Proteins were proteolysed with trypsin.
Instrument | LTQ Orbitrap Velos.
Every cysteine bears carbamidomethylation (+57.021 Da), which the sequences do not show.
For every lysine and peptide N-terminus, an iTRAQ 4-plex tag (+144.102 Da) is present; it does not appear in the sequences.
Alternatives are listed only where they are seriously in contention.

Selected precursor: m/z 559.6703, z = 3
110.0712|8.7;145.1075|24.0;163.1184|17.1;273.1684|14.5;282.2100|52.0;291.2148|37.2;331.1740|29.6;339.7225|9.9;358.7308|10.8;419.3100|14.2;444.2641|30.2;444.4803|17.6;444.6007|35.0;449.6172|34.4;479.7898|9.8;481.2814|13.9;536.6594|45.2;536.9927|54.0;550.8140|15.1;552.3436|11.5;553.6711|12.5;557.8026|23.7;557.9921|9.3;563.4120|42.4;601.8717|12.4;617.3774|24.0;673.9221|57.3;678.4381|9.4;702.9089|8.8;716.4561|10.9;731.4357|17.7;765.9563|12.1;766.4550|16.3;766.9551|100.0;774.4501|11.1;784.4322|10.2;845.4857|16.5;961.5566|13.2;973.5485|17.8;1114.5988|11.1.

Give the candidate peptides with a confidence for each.
ADIKGPEDKK (prob. 99%)

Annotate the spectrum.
{"cleaved tag": 145.1075, "y2(2+)": 282.2100, "y1": 291.2148, "b2": 331.1740, "y3(2+)": 339.7225, "b4(2+)": 358.7308, "y8(3+)": 449.6172, "y6(2+)": 481.2814, "p-H2O(3+)": 553.6711, "b8(2+)": 557.8026, "y2": 563.4120, "y7(2+)": 617.3774, "y8(2+)": 673.9221, "y3": 678.4381, "b4": 716.4561, "y9(2+)": 731.4357, "y6": 961.5566, "b8": 1114.5988}